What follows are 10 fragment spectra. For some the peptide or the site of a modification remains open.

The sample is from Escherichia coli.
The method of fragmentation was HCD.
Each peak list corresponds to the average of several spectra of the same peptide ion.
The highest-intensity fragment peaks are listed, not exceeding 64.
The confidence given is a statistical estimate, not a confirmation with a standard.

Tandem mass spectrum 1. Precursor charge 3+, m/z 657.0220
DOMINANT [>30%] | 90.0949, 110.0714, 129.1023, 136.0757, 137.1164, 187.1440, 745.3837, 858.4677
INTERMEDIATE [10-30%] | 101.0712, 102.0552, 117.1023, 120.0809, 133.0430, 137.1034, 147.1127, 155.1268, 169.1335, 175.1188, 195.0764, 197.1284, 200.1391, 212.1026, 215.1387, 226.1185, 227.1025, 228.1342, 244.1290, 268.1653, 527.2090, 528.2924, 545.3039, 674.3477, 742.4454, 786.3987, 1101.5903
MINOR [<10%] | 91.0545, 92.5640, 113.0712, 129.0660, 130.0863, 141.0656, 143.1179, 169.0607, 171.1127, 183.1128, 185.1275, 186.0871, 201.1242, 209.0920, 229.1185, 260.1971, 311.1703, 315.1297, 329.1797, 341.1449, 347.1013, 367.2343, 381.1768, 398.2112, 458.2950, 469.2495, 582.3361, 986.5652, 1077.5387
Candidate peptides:
  ELM[+15.9949]QK[+8.0142]TIDKLAELQER (prob. 90%)
Fragment assignments: 101.0712 -> imm Q, 102.0552 -> a1+, 175.1188 -> y1+, 215.1387 -> a2+, 545.3039 -> y4+, 674.3477 -> y5+, 745.3837 -> y6+, 858.4677 -> y7+, 986.5652 -> y8+, 1101.5903 -> y9+

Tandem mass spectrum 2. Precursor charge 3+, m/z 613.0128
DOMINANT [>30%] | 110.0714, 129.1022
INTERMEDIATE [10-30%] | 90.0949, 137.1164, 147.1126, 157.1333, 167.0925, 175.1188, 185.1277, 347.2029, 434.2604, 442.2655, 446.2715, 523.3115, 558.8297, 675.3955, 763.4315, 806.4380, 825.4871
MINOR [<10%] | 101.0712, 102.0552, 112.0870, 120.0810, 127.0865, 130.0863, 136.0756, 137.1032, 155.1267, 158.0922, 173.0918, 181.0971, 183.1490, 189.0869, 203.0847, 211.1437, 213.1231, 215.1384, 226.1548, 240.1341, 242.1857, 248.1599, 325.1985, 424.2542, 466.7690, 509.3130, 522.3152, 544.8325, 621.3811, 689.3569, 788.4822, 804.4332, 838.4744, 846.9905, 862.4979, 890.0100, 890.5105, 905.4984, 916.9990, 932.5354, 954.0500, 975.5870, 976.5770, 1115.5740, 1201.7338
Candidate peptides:
  EPAR[+10.0083]PMVAIVGGSKVSTK (prob. 90%)
Fragment assignments: 102.0552 -> a1+, 129.1022 -> y1-H2O+, 130.0863 -> y1-NH3+, 147.1126 -> y1+, 248.1599 -> y2+, 325.1985 -> y6++, 434.2604 -> y4+, 763.4315 -> y8+, 862.4979 -> y9+, 975.5870 -> y10+, 976.5770 -> y10+ iso1

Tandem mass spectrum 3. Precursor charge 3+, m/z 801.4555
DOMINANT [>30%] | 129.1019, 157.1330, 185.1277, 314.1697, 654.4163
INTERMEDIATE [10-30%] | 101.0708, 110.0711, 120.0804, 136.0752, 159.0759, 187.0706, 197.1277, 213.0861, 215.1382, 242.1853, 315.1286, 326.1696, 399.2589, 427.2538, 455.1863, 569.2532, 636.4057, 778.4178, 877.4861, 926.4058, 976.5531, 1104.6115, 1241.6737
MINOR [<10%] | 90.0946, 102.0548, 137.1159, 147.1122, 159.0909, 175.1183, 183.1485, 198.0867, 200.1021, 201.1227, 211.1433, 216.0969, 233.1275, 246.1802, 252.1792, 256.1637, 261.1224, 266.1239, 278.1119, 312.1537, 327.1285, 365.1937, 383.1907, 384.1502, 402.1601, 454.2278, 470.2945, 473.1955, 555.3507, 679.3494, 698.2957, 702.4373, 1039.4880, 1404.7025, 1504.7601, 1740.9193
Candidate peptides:
  AIEIK[+8.0142]VPDIGADEVEITEILVK (prob. 90%)
Fragment assignments: 102.0548 -> imm E, 129.1019 -> y1-H2O+, 147.1122 -> y1+, 157.1330 -> a2+, 185.1277 -> b2+, 246.1802 -> y2+, 312.1537 -> int. VPD, 314.1697 -> b3+, 326.1696 -> int. PDI, 383.1907 -> int. PDIG, 399.2589 -> y7-H2O++, 427.2538 -> b4+, 454.2278 -> int. PDIGA, 569.2532 -> int. PDIGAD, 702.4373 -> y6+, 1740.9193 -> y16+

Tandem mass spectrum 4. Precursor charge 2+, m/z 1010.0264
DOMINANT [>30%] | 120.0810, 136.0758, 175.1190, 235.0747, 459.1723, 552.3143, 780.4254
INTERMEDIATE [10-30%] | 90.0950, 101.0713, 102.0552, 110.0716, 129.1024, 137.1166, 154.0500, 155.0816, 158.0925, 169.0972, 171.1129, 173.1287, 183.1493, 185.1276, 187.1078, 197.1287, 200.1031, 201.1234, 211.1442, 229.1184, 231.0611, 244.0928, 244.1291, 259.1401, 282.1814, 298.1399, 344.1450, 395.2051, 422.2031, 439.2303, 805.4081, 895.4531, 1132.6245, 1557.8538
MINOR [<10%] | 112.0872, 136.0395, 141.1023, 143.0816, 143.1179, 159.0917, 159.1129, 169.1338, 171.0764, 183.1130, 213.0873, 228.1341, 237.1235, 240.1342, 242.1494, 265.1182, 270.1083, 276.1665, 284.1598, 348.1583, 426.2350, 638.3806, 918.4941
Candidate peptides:
  SM[+15.9949]LNPGSALLTLSYLGAER[+10.0083] (prob. 90%)
Fragment assignments: 102.0552 -> imm E, 136.0758 -> imm Y, 171.0764 -> b2-CH4SO+, 185.1276 -> y1+, 235.0747 -> b2+, 284.1598 -> b3-CH4SO+, 348.1583 -> b3+, 805.4081 -> y7+, 918.4941 -> y8+, 1132.6245 -> y10+, 1557.8538 -> y15+

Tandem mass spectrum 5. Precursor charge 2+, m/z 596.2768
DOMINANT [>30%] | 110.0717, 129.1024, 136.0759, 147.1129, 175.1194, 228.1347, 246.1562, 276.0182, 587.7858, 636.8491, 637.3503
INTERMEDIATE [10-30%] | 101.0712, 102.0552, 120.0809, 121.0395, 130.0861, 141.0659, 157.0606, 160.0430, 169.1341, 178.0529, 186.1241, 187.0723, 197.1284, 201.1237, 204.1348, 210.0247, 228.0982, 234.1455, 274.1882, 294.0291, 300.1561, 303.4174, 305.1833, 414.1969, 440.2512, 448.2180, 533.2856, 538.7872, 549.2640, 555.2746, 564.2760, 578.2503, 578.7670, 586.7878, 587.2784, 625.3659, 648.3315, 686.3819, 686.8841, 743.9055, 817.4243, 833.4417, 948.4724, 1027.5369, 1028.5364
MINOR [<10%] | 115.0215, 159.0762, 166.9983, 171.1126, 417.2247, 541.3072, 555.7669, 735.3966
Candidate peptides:
  [+27.9949]-QAM[+15.9949]FEHVASK (prob. 99%)
Fragment assignments: 101.0712 -> imm Q, 102.0552 -> imm E, 110.0717 -> imm H, 120.0809 -> imm F, 129.1024 -> y1-H2O+, 130.0861 -> y1-NH3+, 147.1129 -> y1+, 157.0606 -> b1+, 228.0982 -> b2+, 234.1455 -> y2+, 305.1833 -> y3+, 541.3072 -> y5+, 564.2760 -> parent-CH4SO++, 587.2784 -> parent-H2O++, 587.7858 -> parent-H2O++ iso1, 817.4243 -> y7+

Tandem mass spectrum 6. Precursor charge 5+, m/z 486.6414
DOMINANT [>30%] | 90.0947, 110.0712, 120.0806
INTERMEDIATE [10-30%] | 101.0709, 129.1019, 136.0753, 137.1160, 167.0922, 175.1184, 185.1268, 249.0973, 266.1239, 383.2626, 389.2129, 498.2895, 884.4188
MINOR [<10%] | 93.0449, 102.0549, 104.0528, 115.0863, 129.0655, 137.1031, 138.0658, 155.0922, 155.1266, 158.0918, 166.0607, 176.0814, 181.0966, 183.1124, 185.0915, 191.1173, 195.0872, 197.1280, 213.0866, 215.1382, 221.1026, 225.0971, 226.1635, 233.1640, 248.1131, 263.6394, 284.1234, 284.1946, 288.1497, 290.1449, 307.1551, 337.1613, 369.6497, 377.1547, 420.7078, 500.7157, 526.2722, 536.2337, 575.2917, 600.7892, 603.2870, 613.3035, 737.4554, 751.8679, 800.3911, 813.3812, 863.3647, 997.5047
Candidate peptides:
  IFAQHQPDAVM[+57.0215]HLAAESHVDR (prob. 35%)
  [+57.0215]-IFAQHQPDAVMHLAAESHVDR (prob. 15%)
  IFAQHQPDAVMH[+57.0215]LAAESHVDR (prob. 15%)
  IFAQH[+57.0215]QPDAVMHLAAESHVDR (prob. 15%)
  another sequence or form (prob. 20%)
The peaks do not settle the modification site.
Fragment assignments (top candidate): 101.0709 -> imm Q, 102.0549 -> imm E, 104.0528 -> imm M, 110.0712 -> imm H, 120.0806 -> imm F, 158.0918 -> y1-NH3+, 175.1184 -> y1+, 185.0915 -> int. PD-CO, 185.1268 -> int. LA, 213.0866 -> int. PD, 225.0971 -> int. SH, 233.1640 -> a2+, 263.6394 -> y4++, 266.1239 -> int. QH, 284.1234 -> int. PDA, 290.1449 -> y2+, 307.1551 -> y5++, 337.1613 -> int. AQH, 389.2129 -> y3+, 526.2722 -> y4+, 613.3035 -> y5+, 800.3911 -> b14-NH3++, 813.3812 -> y7+, 884.4188 -> y8+, 997.5047 -> y9+

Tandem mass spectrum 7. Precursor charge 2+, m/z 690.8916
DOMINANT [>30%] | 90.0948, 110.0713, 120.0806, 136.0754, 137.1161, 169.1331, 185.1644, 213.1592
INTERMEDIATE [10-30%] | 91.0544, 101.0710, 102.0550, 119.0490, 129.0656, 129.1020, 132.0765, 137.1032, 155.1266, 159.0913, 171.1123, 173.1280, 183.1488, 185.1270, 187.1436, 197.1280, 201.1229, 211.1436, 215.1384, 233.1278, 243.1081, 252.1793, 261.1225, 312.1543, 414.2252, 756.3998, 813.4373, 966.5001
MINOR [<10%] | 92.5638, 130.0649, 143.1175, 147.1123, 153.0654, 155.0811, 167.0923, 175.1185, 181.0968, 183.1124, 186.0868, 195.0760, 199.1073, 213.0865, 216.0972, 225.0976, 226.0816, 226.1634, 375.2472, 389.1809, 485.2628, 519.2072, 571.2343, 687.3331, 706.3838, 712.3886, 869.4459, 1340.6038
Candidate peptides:
  VINQLTGGLAGMAK[+8.0142] (prob. 99%)
Fragment assignments: 101.0710 -> imm Q, 137.1161 -> y1-H2O+, 155.1266 -> y1+, 185.1644 -> a2+, 213.1592 -> b2+, 226.1634 -> y2+, 414.2252 -> y4+, 485.2628 -> y5+, 712.3886 -> y8+, 813.4373 -> y9+

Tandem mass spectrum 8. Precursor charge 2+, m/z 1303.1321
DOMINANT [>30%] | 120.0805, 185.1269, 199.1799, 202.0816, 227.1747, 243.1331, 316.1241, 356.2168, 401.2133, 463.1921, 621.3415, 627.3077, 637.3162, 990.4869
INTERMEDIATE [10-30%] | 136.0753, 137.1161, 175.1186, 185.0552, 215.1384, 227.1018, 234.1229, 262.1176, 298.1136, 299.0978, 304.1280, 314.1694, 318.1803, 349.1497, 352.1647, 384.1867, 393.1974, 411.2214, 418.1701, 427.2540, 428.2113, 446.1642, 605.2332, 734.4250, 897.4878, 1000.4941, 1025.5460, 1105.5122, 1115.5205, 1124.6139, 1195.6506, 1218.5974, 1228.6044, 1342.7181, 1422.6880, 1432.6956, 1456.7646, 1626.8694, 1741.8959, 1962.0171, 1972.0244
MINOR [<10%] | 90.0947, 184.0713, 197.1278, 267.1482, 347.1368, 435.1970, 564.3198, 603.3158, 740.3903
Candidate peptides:
  NSNFF[+0.9840]GLVDGLNFAVQ[+0.9840]YLGK[+0.9840]NER (prob. 30%)
  NSNFF[+0.9840]GLVDGLN[+0.9840]FAVQYLGK[+0.9840]NER (prob. 25%)
  NSNFF[+0.9840]GLVDGLNFAVQYLGK[+0.9840]N[+0.9840]ER (prob. 5%)
  another sequence or form (prob. 40%)
The peaks do not settle the modification site.
Fragment assignments (top candidate): 120.0805 -> imm F, 136.0753 -> imm Y, 175.1186 -> y1+, 184.0713 -> b2-H2O+, 185.0552 -> b2-NH3+, 202.0816 -> b2+, 298.1136 -> b3-H2O+, 299.0978 -> b3-NH3+, 316.1241 -> b3+, 318.1803 -> int. FAV, 349.1497 -> int. SNF, 435.1970 -> a4+, 446.1642 -> b4-NH3+, 463.1921 -> b4+, 1422.6880 -> y12-H2O+

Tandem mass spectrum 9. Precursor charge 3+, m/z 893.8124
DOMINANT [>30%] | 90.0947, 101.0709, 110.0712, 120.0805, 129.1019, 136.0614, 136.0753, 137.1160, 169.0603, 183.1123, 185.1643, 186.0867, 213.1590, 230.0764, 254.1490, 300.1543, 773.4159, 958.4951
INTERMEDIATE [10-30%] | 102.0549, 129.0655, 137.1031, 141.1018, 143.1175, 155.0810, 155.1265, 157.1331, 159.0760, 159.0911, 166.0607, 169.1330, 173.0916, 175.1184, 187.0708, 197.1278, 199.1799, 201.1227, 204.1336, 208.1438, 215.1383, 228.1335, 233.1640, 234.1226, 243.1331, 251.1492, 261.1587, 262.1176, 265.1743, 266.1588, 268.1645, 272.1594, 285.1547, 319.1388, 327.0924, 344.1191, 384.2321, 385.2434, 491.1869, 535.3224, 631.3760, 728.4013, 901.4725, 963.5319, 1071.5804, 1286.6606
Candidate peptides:
  VTALPAIADDSGLAVDVLGGAPGIYSAR[+10.0083] (prob. 90%)
Fragment assignments: 136.0753 -> imm Y, 183.1123 -> b2-H2O+, 186.0867 -> int. GGA, 201.1227 -> b2+, 228.1335 -> int. LGG, 254.1490 -> b3-H2O+, 268.1645 -> int. PGI, 272.1594 -> b3+, 300.1543 -> int. IAD, 385.2434 -> b4+, 535.3224 -> b6-H2O+, 773.4159 -> y7+, 901.4725 -> y9+, 958.4951 -> y10+, 1071.5804 -> y11+

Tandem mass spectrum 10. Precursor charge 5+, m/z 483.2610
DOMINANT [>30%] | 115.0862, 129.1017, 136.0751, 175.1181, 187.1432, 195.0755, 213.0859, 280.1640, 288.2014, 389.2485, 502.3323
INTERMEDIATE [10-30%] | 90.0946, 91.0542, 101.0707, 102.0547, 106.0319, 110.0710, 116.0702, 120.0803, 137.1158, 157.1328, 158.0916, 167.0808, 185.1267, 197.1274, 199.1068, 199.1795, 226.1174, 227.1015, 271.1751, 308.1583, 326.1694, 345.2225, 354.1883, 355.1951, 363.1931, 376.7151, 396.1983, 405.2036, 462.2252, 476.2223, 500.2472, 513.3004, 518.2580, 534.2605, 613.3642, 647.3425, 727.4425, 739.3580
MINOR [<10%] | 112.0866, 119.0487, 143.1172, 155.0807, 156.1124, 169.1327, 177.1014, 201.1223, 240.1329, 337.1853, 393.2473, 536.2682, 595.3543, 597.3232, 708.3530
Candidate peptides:
  HETLEDAVKHPEK[+8.0142]YPQLTIR (prob. 90%)
Fragment assignments: 101.0707 -> imm Q, 102.0547 -> imm E, 110.0710 -> imm H, 112.0866 -> imm R-NH3, 136.0751 -> imm Y, 158.0916 -> y1-NH3+, 175.1181 -> y1+, 271.1751 -> y2-NH3+, 288.2014 -> y2+, 389.2485 -> y3+, 502.3323 -> y4+, 613.3642 -> y5-NH3+, 727.4425 -> y6+